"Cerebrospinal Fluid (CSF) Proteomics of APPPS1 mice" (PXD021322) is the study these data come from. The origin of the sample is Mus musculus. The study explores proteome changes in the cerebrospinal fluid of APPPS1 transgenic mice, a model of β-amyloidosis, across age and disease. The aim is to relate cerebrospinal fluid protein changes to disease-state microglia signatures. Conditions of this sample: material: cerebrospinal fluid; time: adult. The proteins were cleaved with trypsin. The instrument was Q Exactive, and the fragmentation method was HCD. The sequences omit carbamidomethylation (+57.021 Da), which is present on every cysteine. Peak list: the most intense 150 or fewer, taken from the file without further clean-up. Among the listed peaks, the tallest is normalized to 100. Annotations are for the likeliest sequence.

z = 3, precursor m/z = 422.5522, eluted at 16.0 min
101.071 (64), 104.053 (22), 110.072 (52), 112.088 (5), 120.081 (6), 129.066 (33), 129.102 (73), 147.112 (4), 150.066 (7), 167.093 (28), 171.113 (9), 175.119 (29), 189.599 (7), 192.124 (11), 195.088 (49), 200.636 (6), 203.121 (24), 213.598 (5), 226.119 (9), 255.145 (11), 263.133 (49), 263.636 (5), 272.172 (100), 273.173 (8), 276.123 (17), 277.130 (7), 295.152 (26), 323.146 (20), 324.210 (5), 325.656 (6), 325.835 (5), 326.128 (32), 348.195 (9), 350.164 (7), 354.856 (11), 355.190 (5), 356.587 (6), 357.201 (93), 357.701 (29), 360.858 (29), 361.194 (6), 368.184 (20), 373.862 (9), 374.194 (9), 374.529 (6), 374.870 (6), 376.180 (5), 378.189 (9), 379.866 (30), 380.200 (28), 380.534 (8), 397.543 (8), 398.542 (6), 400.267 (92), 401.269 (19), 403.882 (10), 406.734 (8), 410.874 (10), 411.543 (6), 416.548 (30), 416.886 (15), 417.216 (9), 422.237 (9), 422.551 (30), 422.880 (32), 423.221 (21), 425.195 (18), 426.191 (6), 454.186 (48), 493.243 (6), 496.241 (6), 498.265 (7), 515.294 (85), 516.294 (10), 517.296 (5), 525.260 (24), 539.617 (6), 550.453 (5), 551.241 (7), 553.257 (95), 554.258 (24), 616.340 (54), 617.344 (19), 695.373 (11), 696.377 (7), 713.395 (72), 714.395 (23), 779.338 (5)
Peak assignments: y1 at 175.119; y2 at 272.172; y3 at 400.267; y3++ at 200.636; y4 at 515.294; y5 at 616.340; y6 at 713.395; y6++ at 357.201; y7++ at 406.734; y9+++ at 360.858; y10+++ at 379.866; b2 at 129.066; b4 at 323.146; b5 at 454.186; b6 at 553.257; b6++ at 277.130; b7++ at 325.656; b8++ at 376.180; y2-NH3 at 255.145; y3-NH3++ at 192.124; y4-NH3 at 498.265; y6-H2O++ at 348.195; a2 at 101.071; a4 at 295.152; a5 at 426.191; a6 at 525.260; precursor-H2O+++ at 416.548; precursor+++ at 422.551; internal-GH-CO at 167.093; internal-GH at 195.088; internal-GHM at 326.128; internal-GHMV at 425.195; Imm-M at 104.053; Imm-H at 110.072; Imm-R-NH3 at 112.088; y2 M+1 at 273.173; y6++ M+1 at 357.701; y9+++ M+1 at 361.194; y10+++ M+1 at 380.200; y10+++ M+2 at 380.534; y3 M+1 at 401.269; precursor-H2O+++ M+1 at 416.886; y4 M+1 at 516.294; y4 M+2 at 517.296; b6 M+1 at 554.258; y5 M+1 at 617.344; y6 M+1 at 714.395
Top hit: GAGHMVPTDKPR (99%)
Modified residues: none; Elemental formula: C53H88N18O16S; Calculated monoisotopic mass: 1264.6346 Da; Error: +0.1 ppm; Matched intensity: 75%; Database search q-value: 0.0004; Protein match: Lysosomal protective protein (Ctsa, P16675); Species: Mus musculus; Stretches of unproven order: G1-A2